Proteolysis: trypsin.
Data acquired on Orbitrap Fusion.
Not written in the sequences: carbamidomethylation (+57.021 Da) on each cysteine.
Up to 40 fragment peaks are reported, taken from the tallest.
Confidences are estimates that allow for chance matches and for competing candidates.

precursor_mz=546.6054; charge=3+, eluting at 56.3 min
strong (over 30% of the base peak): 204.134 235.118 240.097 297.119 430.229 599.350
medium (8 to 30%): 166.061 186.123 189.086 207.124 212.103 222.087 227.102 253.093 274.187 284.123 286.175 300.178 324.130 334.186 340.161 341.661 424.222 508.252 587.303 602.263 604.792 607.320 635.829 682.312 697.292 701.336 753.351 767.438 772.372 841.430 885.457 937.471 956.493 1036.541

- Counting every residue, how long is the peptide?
  It has 16 residues.

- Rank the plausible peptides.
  {"[Gln->pyro-Glu]-QQGAPHVALAHDPEGK": "confident"}

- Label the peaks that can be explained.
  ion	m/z
y2-H2O	186.123
y2	204.134
internal PH-CO	207.124
a2	212.103
b2-H2O	222.087
internal PE	227.102
internal PH	235.118
b2	240.097
internal HD	253.093
internal PEG	284.123
b3	297.119
internal AHD	324.130
internal PHV	334.186
y6++	341.661
y4	430.229
y11++	587.303
b6	602.263
b12++	604.792
y12++	635.829
y6	682.312
b7	701.336
y7	753.351
b8	772.372
b9	885.457
y9	937.471
b10	956.493
y10	1036.541

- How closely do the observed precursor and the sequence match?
  m/z calculated: 546.6059. Resulting error: -0.9 ppm.